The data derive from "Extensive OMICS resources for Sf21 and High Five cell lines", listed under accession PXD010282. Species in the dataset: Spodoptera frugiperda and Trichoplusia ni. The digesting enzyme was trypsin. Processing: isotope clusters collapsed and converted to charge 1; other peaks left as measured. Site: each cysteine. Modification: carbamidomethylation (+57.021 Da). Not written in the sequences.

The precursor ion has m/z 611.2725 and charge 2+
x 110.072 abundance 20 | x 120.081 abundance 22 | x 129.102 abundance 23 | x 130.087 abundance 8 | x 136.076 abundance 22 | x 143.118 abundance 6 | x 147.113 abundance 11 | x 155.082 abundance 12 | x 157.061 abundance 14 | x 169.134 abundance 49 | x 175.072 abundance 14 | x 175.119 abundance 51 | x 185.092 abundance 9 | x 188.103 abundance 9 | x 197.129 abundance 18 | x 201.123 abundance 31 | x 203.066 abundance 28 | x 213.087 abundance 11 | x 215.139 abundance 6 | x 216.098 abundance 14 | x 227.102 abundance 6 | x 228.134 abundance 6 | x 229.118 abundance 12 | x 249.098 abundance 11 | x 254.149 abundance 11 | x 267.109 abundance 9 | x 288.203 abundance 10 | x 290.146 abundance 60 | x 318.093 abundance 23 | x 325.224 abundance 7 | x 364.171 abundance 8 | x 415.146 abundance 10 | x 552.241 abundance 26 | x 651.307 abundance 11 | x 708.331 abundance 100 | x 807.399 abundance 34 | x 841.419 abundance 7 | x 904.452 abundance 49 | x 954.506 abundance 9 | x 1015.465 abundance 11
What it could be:
- SDDPVGVFDDR	0.99
PTMs: none
Formula: C51H76N14O21
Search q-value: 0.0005
Organism: Spodoptera frugiperda
Measured neutral mass: 1220.530 Da
Peak annotations:
120.081 F immonium
169.134 PV-28 internal
175.072 a2
175.119 y1
185.092 DP-28 internal
197.129 PV internal
203.066 b2
213.087 DP internal
254.149 PVG internal
290.146 y2
318.093 b3
415.146 b4
552.241 y4
651.307 y5
708.331 y6
807.399 y7
904.452 y8